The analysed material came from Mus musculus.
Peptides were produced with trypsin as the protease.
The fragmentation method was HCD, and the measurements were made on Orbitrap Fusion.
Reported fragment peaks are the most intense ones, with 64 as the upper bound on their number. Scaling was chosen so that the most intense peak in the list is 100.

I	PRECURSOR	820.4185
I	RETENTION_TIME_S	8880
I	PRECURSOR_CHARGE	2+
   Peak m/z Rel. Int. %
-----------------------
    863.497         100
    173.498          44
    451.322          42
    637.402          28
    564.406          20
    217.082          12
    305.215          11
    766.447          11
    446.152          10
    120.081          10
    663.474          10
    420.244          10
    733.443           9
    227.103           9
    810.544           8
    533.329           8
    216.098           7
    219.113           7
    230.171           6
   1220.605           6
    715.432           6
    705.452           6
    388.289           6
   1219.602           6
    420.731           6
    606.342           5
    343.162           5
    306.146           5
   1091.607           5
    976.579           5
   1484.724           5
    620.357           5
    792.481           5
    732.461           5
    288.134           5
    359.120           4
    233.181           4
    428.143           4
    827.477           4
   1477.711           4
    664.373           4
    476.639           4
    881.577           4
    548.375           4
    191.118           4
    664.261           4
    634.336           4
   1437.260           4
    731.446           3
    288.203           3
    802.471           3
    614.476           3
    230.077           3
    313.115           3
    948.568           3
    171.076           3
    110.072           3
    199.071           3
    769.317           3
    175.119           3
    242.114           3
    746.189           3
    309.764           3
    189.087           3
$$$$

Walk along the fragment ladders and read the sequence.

Precursor m/z 820.4185 at 2+ works out to 1638.822 Da neutral mass.

In the y series, reading runs from the C-terminus and begins at water plus a proton (19.018):
y1 451.322: +432.304 = K(+304.21)
y2 637.402: +186.080 = W
y3 766.447: +129.045 = E
y4 863.497: +97.050 = P
y5 976.579: +113.082 = L/I
y6 1091.607: +115.028 = D
MH+ exceeds the last y ion by 548.22, corresponding to an unread stretch

b series read N-terminus first; origin at a proton (1.007):
b2 219.113: +218.106 = possibly A + F
b3 306.146: +87.033 = S
b ion 664.261: +358.115 = an unread stretch

From b 306.146, y 1091.607 and the neutral mass: 243.08 = possibly D + Q, or E + N, or G + W

Partial sequence: <gap 218.106>S<gap 243.08>DLPEWK(tmtpro). Any L could be I.

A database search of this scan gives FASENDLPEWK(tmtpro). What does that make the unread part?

FA accounts for the 218.106 gap (calc. 218.106).
EN accounts for the 243.08 gap (calc. 243.086).
Whole peptide: calculated 1638.821 Da, measured 1638.822.

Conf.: 99%
Marked peaks: 120.081 is imm. F, 189.087 is SE-CO internal, 191.118 is a2, 199.071 is SE-H2O internal, 217.082 is SE internal, 219.113 is b2, 227.103 is PE internal, 230.077 is ND internal, 288.134 is b3-H2O, 305.215 is cleaved tag, 306.146 is b3, 343.162 is NDL internal, 359.120 is END internal, 446.152 is SEND internal, 451.322 is y1, 637.402 is y2, 664.261 is b6, 766.447 is y3, 863.497 is y4, 976.579 is y5, 1091.607 is y6